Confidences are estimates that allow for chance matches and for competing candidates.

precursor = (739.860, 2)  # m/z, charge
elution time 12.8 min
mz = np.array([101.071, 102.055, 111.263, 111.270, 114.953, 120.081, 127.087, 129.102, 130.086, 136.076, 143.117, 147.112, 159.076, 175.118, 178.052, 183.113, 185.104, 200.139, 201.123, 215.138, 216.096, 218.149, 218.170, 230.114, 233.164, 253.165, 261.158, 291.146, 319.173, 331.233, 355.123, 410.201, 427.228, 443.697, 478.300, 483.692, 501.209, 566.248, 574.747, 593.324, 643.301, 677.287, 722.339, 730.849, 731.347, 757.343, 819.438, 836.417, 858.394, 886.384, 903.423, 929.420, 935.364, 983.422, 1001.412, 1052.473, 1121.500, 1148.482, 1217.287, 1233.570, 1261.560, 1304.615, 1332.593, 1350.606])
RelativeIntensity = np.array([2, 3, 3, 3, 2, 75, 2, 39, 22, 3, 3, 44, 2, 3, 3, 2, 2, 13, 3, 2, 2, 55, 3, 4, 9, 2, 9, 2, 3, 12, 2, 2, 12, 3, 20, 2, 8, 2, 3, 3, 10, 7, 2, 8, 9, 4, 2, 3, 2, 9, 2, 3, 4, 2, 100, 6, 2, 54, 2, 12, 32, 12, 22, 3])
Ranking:
1. (+27.99)-RLESENEDFLAK, probability 80%
2. something else, probability 20%
Assigned peaks: 147.112 = y1; 218.149 = y2; 331.233 = y3; 478.300 = y4; 593.324 = y5; 836.417 = y7; 185.104 = b1; 427.228 = b3; 643.301 = b5; 757.343 = b6; 886.384 = b7; 443.697 = b7 2+; 1001.412 = b8; 501.209 = b8 2+; 1148.482 = b9; 574.747 = b9 2+; 1261.560 = b10; 1332.593 = b11; 129.102 = y1-H2O; 130.086 = y1-NH3; 200.139 = y2-H2O; 201.123 = y2-NH3; 410.201 = b3-NH3; 858.394 = a7; 1233.570 = a10; 730.849 = parent-H2O 2+; 731.347 = parent-NH3 2+; 233.164 = int FL-CO; 261.158 = int FL; 102.055 = imm. E; 120.081 = imm. F

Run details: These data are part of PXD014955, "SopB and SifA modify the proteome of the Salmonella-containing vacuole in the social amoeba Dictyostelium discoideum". The study covers Dictyostelium discoideum and Salmonella enterica subsp. enterica serovar Typhimurium str. 14028S. Recorded for this sample: fraction: gel slice 2. Proteins were digested with trypsin. Tandem mass spectra were obtained on Q Exactive by means of HCD fragmentation.